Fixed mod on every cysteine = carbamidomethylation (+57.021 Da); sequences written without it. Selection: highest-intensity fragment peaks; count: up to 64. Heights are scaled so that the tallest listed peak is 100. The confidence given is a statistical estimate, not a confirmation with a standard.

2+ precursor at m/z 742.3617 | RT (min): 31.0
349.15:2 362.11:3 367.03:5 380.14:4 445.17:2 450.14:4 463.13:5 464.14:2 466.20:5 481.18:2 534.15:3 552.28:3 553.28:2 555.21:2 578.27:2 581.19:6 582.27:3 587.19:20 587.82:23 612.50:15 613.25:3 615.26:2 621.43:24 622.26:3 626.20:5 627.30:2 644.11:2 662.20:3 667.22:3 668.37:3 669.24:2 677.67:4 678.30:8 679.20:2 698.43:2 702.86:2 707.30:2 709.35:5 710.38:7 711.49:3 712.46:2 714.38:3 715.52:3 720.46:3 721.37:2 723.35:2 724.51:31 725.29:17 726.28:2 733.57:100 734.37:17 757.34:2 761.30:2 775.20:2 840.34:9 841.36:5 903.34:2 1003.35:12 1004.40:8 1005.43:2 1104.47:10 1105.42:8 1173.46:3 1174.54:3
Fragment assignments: y3 +FQR at 450.14, y4 +M at 581.19, y5 +K at 709.35, y6 +M at 840.34, y7 +Y at 1003.35, y8 +T at 1104.47, y9^2 +H at 621.43, b3 +EIH at 380.14, b4 +T at 481.18, b5 +Y at 644.11, b6 +M at 775.20, b7 +K at 903.34, y9-H2O^2 at 612.50, b3-H2O at 362.11, b4-H2O at 463.13, b5-H2O at 626.20, prec-H2O^2 at 733.57, b5-H2O+i at 627.30, y6+i at 841.36, y7+i at 1004.40, y8+i at 1105.42
Call: EIHTYMKMFQR (99%)
Elemental formula: C66H102N18O17S2
Intensity explained: 52%
Bonds covered: 7 of 10
Residues whose order the peaks leave open: E1-I2, F9-R11

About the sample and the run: Conditions of this sample: run type: standard; material: synthetic tryptic peptide pool. Measured on Orbitrap Fusion ETD (CID). Expect fragment mass errors of up to 0.5 m/z. The sample consists of synthetic peptides.